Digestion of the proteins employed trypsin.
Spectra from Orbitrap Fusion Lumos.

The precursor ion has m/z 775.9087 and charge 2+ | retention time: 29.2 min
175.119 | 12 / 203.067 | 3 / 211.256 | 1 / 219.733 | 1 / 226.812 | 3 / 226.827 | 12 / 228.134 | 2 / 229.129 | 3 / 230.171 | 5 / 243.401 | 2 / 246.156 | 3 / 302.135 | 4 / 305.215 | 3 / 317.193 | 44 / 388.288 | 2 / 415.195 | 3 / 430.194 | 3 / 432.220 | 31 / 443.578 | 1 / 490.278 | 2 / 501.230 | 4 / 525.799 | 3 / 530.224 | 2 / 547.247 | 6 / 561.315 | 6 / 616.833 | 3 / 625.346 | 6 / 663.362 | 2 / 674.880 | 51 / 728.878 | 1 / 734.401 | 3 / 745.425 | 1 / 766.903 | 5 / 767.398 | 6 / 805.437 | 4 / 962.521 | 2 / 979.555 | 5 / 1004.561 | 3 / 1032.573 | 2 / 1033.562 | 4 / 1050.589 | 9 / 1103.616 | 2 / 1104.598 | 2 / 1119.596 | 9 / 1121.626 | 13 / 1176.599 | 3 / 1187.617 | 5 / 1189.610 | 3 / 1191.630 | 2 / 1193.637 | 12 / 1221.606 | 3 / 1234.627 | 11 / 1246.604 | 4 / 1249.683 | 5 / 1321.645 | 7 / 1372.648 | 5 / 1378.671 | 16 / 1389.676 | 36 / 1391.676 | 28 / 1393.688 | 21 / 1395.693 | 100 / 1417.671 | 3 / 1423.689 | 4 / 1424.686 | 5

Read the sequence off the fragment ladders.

The precursor has m/z 775.9087 and charge 2+, which gives a neutral mass of 1549.803 Da.

Start at 19.018 (water plus a proton) and follow the y series from the C-terminus:
y1 175.119: +156.101 = R
y2 246.156: +71.037 = A
y3 317.193: +71.037 = A
y4 432.220: +115.027 = D
y5 547.247: +115.027 = D
y6 979.555: +432.308 = K(+304.21)
y7 1050.589: +71.034 = A
y8 1121.626: +71.037 = A
y9 1249.683: +128.057 = Q
Delta (MH+ - last y): 301.13 = residues left unassigned

The b ladder begins at 1.007 (a proton) and is read from the N-terminus:
b2 203.067: +202.060 = tentatively A + M, or C + V, or D + S, order unknown
b3 302.135: +99.068 = V
b4 430.194: +128.059 = Q
b5 501.230: +71.036 = A
b7 1004.561: +503.331 = tentatively A + K(+304.21), order unknown
b8 1119.596: +115.035 = D
b9 1234.627: +115.031 = D
MH+ - H2O - last b ion: 298.17 = residues left unassigned

Together the steps give [202.060 Da]VQAAK[TMTpro]DDAAR, with each open stretch written as its mass.

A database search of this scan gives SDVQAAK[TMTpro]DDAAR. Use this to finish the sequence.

Gap 202.060 -> SD (202.059)
Calculated mass 1549.802 Da; observed 1549.803 Da.

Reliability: secure, 99%
Ion assignments: 175.119 is y1, 203.067 is b2, 228.134 is internal-VQ, 229.129 is y2-NH3, 246.156 is y2, 302.135 is b3, 305.215 is tag ion, 317.193 is y3, 415.195 is y4-NH3, 430.194 is b4, 432.220 is y4, 490.278 is y6++, 501.230 is b5, 525.799 is y7++, 530.224 is y5-NH3, 547.247 is y5, 561.315 is y8++, 616.833 is y9-NH3++, 625.346 is y9++, 663.362 is internal-K[TMTpro]DD, 674.880 is y10++, 734.401 is internal-AK[TMTpro]DD, 766.903 is p-H2O++, 767.398 is p-NH3++, 962.521 is y6-NH3, 979.555 is y6, 1004.561 is b7, 1032.573 is y7-H2O, 1033.562 is y7-NH3, 1050.589 is y7, 1103.616 is y8-H2O, 1104.598 is y8-NH3, 1119.596 is b8, 1121.626 is y8, 1234.627 is b9, 1249.683 is y9